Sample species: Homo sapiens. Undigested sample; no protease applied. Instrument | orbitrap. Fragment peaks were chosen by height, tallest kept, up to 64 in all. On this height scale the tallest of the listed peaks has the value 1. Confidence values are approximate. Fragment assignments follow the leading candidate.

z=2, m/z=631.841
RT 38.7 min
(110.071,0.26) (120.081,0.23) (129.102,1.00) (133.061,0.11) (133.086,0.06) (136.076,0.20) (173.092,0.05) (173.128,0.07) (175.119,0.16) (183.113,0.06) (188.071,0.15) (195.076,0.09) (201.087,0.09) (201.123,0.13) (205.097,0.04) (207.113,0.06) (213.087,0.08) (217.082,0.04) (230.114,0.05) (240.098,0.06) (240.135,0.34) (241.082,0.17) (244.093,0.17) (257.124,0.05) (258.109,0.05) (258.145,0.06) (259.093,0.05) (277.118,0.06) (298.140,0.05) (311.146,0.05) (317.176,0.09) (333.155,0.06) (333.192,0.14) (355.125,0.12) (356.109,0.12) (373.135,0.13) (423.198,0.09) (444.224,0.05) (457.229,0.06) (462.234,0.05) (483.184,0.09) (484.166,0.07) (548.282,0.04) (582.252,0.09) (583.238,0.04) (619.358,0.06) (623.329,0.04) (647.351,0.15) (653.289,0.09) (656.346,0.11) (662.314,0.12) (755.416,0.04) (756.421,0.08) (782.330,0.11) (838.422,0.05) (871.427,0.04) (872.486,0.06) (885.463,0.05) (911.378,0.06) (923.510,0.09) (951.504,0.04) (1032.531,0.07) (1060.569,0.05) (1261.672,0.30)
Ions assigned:
175.119,y(1) +R
872.486,y(7)
838.422,b(7)
951.504,b(8) +I
207.113,a(2)
923.510,a(8)
623.329,precursor-NH3^2+
110.071,immonium H
120.081,immonium F
136.076,immonium Y
Plausible peptides: {"SFRYNGLIHR": "medium, 75%", "KETLDTLEKW": "very low, 15%"}